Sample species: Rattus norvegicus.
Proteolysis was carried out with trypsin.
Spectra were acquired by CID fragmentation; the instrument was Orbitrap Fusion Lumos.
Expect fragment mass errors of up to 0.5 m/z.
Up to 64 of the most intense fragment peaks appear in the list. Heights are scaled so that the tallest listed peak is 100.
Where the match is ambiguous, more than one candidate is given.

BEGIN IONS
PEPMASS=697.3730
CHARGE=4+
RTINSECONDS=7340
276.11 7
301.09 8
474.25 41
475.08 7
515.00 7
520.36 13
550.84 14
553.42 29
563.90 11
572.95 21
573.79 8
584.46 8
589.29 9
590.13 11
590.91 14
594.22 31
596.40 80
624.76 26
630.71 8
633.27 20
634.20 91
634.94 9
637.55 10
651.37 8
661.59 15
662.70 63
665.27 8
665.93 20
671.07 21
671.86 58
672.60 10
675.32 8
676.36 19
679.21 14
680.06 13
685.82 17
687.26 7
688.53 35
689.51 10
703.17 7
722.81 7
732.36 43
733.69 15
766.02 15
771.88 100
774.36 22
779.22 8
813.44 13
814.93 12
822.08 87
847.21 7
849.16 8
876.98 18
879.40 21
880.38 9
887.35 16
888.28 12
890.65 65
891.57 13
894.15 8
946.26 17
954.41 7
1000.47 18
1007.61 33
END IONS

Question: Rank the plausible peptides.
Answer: (tmt)-SC(cam)VGVFQHGK(tmt)VEIIANDQGNR
Estimated probability: 0.99
Also possible: none found

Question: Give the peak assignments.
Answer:
474.25,y4
589.29,y5
703.17,y6
774.36,y7
887.35,y8
1000.47,y9
822.08,y13^2+
890.65,y14^2+
594.22,y14^3+
954.41,y15^2+
633.27,b4
732.36,b5
879.40,b6
572.95,b8^2+
894.15,b12^2+
596.40,b12^3+
634.20,b13^3+
671.86,b14^3+
771.88,b17^3+
475.08,y4 M+1
880.38,b6 M+1